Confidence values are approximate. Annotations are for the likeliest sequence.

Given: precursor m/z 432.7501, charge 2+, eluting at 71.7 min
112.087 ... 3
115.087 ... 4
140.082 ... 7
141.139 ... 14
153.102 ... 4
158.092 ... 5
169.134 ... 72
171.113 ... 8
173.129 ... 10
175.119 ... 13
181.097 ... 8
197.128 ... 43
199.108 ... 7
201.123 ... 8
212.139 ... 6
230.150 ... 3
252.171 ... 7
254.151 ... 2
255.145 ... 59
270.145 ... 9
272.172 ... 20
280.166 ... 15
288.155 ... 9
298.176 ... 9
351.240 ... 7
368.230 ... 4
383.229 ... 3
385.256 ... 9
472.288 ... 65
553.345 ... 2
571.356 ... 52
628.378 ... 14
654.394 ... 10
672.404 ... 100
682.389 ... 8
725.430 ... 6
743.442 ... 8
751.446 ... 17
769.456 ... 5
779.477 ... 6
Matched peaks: -
Candidates, best first: no peptide assigned

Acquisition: Protein cleavage by trypsin. Measured on Q Exactive HF.